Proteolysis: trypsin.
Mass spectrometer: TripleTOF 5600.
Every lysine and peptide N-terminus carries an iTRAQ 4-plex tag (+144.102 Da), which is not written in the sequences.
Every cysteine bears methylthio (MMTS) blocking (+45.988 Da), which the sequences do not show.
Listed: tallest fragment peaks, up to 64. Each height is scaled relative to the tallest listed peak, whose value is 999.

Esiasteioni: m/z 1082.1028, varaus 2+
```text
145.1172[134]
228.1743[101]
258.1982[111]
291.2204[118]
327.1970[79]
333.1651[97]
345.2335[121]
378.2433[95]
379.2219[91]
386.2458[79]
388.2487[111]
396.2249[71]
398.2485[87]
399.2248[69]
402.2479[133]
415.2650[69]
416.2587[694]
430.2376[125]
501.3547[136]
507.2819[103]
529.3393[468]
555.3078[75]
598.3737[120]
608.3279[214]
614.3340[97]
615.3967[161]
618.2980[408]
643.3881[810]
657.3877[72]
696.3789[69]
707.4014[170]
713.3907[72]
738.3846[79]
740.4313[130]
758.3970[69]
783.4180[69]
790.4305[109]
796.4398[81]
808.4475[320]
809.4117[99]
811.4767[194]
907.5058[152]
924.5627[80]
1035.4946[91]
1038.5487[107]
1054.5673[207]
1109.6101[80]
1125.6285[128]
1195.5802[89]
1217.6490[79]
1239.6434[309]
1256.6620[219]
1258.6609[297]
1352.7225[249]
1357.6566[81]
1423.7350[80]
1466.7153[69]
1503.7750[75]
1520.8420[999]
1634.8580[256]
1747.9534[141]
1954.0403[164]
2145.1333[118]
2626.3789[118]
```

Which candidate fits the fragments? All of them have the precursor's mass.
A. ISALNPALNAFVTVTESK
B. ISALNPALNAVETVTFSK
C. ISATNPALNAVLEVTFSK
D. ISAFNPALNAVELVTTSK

Result: A, ISALNPALNAFVTVTESK.

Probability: 0.99
Ion assignments: 258.20 b1; 291.22 y1; 378.24 y2; 398.25 b3-H2O; 416.26 b3; 507.28 y3; 529.34 b4; 608.33 y4; 643.39 b5; 707.40 y5; 740.43 b6; 790.43 y6-H2O; 808.45 y6; 809.41 y14-NH3 2+; 811.48 b7; 907.51 y7; 924.56 b8; 1054.57 y8; 1125.63 y9; 1239.64 y10; 1352.72 y11; 1520.84 y13; 1634.86 y14; 1747.95 y15